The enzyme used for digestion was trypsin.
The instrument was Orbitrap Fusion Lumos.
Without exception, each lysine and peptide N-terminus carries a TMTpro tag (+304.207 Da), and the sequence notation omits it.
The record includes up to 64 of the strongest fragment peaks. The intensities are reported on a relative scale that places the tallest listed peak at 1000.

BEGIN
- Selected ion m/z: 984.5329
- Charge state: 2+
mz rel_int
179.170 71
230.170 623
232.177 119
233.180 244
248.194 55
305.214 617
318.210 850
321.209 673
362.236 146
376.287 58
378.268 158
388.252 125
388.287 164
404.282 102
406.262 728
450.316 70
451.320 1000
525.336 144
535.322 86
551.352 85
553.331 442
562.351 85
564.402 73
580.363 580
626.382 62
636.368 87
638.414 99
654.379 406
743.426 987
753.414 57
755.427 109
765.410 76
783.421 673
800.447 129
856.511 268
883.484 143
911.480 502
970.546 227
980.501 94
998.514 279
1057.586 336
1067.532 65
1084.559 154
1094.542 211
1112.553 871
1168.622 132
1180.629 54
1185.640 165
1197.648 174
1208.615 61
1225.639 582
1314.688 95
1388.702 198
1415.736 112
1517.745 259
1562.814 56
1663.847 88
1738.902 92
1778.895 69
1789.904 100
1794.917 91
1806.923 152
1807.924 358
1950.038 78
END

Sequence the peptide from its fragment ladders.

The precursor's neutral mass is 1967.051 Da, given m/z 984.5329 and charge 2+.

y ladder from the C-terminus, baseline water + proton = 19.018:
y1 451.320: +432.302 = K(+304.21)
y2 580.363: +129.043 = E
y3 743.426: +163.063 = Y
y4 856.511: +113.085 = L/I
y5 970.546: +114.035 = N
y6 1057.586: +87.040 = S
y7 1185.640: +128.054 = Q
y8 1314.688: +129.048 = E
y9 1415.736: +101.048 = T
y10 1562.814: +147.078 = F
Mass difference, last y ion to MH+: 405.24 = T with the terminal +304.21

b series, read from the N-terminus, starting from a proton (1.007):
b1 406.262: +405.255 = T with the terminal +304.21
b2 553.331: +147.069 = F
b3 654.379: +101.048 = T
b4 783.421: +129.042 = E
b5 911.480: +128.059 = Q
b6 998.514: +87.034 = S
b7 1112.553: +114.039 = N
b8 1225.639: +113.086 = L/I
b9 1388.702: +163.063 = Y
b10 1517.745: +129.043 = E
Subtract the last b ion from the whole peptide (MH+, less water): 432.30 = K(+304.21)

Peptide match TFTEQSNIYEK; calc. mass 1967.050 Da. The mass differences alone cannot distinguish L from I.

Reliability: 0.99
Assigned peaks: {"whole tag": 305.214, "a1": 378.268, "b1": 406.262, "y1": 451.320, "a2": 525.336, "b2-18": 535.322, "b2": 553.331, "y2-18": 562.351, "y2": 580.363, "a3": 626.382, "b3-18": 636.368, "b3": 654.379, "y3": 743.426, "a4": 755.427, "b4-18": 765.410, "b4": 783.421, "y4": 856.511, "a5": 883.484, "b5": 911.480, "y5": 970.546, "b6-18": 980.501, "b6": 998.514, "y6": 1057.586, "a7": 1084.559, "b7-18": 1094.542, "b7": 1112.553, "y7-17": 1168.622, "y7": 1185.640, "a8": 1197.648, "b8-17": 1208.615, "b8": 1225.639, "y8": 1314.688, "b9": 1388.702, "y9": 1415.736, "b10": 1517.745, "y10": 1562.814}